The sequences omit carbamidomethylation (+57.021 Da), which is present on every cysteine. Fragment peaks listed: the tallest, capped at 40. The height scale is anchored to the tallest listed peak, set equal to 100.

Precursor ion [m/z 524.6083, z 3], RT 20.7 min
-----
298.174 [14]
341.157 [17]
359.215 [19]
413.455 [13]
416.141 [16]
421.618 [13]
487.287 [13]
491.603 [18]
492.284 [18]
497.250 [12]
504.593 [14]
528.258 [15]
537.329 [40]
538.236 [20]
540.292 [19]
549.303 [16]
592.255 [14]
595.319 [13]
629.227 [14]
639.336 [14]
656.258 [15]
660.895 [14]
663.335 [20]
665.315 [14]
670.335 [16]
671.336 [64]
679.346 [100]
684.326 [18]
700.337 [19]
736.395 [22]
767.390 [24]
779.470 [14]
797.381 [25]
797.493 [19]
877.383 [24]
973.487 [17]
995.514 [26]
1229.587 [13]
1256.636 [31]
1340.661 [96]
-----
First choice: TITCNANFIRPHK, 0.90
Calculated monoisotopic mass: 1570.8038 Da
Protein: Phosphatidate phosphatase APP1 catalytic domain-containing protein (Fjoh_1861, A5FIS0)
Taxon: Flavobacterium johnsoniae
Measured neutral mass: 1570.803 Da
Residues whose order the peaks leave open: T1-I2, C4-N7, F8-I9, R10-K13
Fragment annotation:
mz,ion
298.174,b3-H2O
537.329,y4
540.292,y9-NH3++
670.335,y11-H2O++
679.346,y11++
797.493,y6
1256.636,y10
1340.661,y11-NH3

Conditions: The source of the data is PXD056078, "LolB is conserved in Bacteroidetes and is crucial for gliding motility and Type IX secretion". Sample organism: Flavobacterium johnsoniae. The protease used was trypsin. Acquisition instrument: timsTOF Pro.